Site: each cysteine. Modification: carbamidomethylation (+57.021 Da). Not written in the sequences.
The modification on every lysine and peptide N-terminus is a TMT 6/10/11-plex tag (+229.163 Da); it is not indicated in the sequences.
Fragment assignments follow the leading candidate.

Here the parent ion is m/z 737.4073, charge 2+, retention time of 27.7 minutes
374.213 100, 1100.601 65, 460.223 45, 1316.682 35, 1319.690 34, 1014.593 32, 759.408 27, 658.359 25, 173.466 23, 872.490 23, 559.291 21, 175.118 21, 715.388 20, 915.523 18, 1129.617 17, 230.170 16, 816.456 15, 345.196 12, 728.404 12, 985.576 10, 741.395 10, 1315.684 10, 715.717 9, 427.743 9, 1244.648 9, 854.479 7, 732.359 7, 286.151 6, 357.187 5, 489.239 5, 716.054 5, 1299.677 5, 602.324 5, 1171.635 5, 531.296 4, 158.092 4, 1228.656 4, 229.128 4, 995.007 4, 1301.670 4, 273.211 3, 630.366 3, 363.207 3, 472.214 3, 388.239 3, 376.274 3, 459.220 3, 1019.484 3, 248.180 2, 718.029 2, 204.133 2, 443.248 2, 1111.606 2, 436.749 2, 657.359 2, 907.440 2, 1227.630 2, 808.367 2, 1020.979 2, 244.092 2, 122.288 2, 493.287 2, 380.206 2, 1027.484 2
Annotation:
158.09 → y_1-NH3
175.12 → y_1
229.13 → y_2-NH3
230.17 → tag ion
244.09 → internal DAG
286.15 → y_3-NH3
345.20 → b_1
357.19 → y_4-NH3
374.21 → y_4
443.25 → internal TLLD
460.22 → b_2
472.21 → y_5-NH3
489.24 → y_5
531.30 → a_3
559.29 → b_3
602.32 → y_6
630.37 → a_4
658.36 → b_4
728.40 → parent-H2O++
741.40 → b_5-H2O
759.41 → b_5
816.46 → y_8
854.48 → b_6-H2O
872.49 → b_6
915.52 → y_9
985.58 → b_7
1014.59 → y_10
1100.60 → b_8
1111.61 → y_11-H2O
1129.62 → y_11
1171.64 → b_9
1228.66 → b_10
Rank 1: DDVVTLLDAGAR
Match probability: 99%
PTMs: only the fixed ones; Chemical formula: C60[13C]4H109N16[15N]O22; Calculated mass: 1472.8038 Da; Precursor error: -2.5 ppm; Matched intensity: 71%; Organism: Chaetomium thermophilum; Precursor neutral mass: 1472.800 Da; Stretches of unproven order: none

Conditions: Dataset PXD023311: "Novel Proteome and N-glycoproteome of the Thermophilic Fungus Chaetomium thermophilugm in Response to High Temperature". Source organism: Thermochaetoides thermophila. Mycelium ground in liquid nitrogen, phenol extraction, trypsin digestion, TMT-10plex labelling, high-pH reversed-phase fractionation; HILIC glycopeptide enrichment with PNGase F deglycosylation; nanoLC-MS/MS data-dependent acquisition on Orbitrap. Experimental condition: strain: CGMCC 3.17990; material: mycelium; medium: CCM medium; time: 3 days growth; temperature: 30, 50 and 55 °C mixed in one TMT set; fraction: 10. Cleaved with trypsin. Fragmentation was carried out by HCD, with Q Exactive Plus as the instrument.